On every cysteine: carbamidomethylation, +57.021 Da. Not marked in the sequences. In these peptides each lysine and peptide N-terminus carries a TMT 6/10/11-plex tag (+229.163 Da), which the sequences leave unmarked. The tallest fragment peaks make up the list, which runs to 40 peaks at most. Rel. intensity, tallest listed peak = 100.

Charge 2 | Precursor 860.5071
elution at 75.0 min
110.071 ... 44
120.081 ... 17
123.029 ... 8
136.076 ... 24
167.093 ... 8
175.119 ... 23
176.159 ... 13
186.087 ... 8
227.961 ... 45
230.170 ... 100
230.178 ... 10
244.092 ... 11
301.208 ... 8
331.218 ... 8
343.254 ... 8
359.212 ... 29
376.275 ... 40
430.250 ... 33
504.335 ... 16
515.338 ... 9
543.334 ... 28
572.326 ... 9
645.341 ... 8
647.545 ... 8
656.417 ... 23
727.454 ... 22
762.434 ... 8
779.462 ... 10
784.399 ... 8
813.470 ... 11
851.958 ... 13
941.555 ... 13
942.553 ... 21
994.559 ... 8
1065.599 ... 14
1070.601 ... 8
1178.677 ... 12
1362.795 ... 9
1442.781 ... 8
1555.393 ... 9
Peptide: EALLAVDQFQK
Chance of being right: 99%
Modified residues: only the fixed ones
Calculated monoisotopic mass: 1718.9973 Da
Cleavages seen: 8 of 10
Source protein: Inner nuclear membrane protein Man1 (MAN1, Q7JRE4)
Protein's organism: Drosophila melanogaster
Fragment ions:
m/z 376.275: y1
m/z 504.335: y2
m/z 779.462: y4
m/z 359.212: b1
m/z 430.250: b2
m/z 543.334: b3
m/z 656.417: b4
m/z 727.454: b5
m/z 941.555: b7
m/z 762.434: y4-NH3
m/z 331.218: a1
m/z 515.338: a3
m/z 120.081: imm F
m/z 230.170: intact tag

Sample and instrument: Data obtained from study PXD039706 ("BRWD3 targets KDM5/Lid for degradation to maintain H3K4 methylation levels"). Taxon: Drosophila melanogaster. Sample conditions: material: embryos; time: 18-24 h after egg laying; extract: anti-HA immunoprecipitation; mixed conditions: BRWD3-HA IP and Oregon-R control IP, 3 replicates each. Digested with trypsin. Fragmentation by HCD; spectra measured on Orbitrap Fusion.